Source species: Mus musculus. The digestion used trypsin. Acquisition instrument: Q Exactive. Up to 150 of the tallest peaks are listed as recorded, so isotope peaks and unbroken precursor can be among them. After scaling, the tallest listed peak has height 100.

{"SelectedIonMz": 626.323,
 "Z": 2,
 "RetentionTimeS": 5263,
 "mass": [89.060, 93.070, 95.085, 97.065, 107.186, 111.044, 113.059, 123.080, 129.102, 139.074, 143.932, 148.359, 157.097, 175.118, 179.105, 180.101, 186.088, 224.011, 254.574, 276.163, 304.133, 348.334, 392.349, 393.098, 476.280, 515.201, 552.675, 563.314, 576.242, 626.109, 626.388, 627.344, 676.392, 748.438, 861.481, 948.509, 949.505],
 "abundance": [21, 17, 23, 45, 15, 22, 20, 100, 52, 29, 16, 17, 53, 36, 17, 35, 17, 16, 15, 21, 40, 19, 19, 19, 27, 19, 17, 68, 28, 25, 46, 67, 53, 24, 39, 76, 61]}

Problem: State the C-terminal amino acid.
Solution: Arginine, i.e. R.

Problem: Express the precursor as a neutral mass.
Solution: It is 1250.631 Da, since (m/z − 1.00728) × 2 gives that value.

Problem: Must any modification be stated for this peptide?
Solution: Affirmative: carbamylation on the N-terminus and oxidation on M2.

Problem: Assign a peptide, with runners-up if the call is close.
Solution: [+43.0058]-LM[+15.9949]SNALSTVTR, probability 90%

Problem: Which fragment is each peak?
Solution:
948.509  y9
563.314  y5
949.505  y9 13C
676.392  y6
157.097  b1
129.102  a1
304.133  b2
861.481  y8
175.118  y1
576.242  b5
476.280  y4
276.163  y2
186.088  internal-NA

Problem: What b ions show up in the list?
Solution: b1, b2 and b5.

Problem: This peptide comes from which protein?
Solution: Mitochondrial carrier homolog 1 (Mtch1, Q791T5), residues 156 to 166.